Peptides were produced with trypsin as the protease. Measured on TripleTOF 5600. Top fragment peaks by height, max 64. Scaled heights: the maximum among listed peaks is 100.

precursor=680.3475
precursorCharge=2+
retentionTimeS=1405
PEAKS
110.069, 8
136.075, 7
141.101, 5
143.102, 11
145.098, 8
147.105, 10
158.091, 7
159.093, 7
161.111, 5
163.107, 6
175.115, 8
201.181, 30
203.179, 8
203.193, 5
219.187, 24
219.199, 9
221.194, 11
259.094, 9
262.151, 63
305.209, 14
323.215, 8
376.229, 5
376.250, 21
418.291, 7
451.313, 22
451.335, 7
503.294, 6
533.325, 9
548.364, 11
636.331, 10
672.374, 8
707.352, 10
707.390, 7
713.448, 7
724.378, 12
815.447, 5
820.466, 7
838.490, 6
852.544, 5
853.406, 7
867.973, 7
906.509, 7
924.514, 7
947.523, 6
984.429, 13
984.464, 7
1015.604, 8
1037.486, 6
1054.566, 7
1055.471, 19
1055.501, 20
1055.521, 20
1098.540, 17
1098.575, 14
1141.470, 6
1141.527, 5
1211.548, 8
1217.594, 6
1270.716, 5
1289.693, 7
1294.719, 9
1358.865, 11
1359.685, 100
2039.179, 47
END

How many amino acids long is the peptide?
Residue count: 9.

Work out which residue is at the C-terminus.
Residue: arginine (R).

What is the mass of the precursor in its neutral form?
1358.680 Da, from (m/z − 1.00728) × 2.

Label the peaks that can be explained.
262.15 (y(2)), 853.41 (y(7)), 984.43 (y(8)), 376.25 (b(1)), 636.33 (b(3)), 820.47 (b(5)), 1098.54 (b(7)), 158.09 (y(1)-17), 1359.69 (prec), 136.08 (imm. Y)

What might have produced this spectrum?
[iTRAQ8plex]-AMEALYDSR
Posterior probability: 99%

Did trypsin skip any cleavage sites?
No site was missed.

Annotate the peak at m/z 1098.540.
You are looking at b(7) at m/z 1098.540, which corresponds to the first 7 residues (AMEALYD), charge 1+.